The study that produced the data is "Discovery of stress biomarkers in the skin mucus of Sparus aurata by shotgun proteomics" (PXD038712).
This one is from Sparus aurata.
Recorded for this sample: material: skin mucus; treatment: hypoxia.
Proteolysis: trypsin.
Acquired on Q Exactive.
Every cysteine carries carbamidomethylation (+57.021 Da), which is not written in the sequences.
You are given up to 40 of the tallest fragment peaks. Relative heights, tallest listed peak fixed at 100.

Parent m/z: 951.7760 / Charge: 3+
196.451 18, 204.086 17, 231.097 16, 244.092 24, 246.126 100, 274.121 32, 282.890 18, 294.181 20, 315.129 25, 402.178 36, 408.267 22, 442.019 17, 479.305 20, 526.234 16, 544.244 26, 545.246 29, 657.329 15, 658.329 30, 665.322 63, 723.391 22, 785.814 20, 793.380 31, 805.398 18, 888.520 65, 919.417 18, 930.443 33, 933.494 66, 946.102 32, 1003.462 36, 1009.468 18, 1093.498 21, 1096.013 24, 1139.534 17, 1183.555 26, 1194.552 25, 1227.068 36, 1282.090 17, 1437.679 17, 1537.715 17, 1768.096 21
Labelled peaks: 665.322 [y5], 793.380 [y6], 930.443 [y7], 1093.498 [y8], 1194.552 [y9], 1537.715 [y12], 1003.462 [y16++], 1096.013 [y18++], 1139.534 [y19++], 274.121 [b2], 402.178 [b3], 1282.090 [y22-NH3++], 246.126 [a2], 946.102 [precursor-NH3+++], 231.097 [TE internal], 244.092 [DQ internal], 526.234 [YHQP internal]
Rank 1: CLQSSSGKPDQQTELTYHQPYTER 90%
Molecular formula: C120H185N35O44S
Monoisotopic mass: 2852.3035 Da
Matched intensity: 48%
Protein's organism: Sparus aurata
Residues whose order the peaks leave open: C1-L2, G7-K8, P9-Q12, T13-L15, P20-R24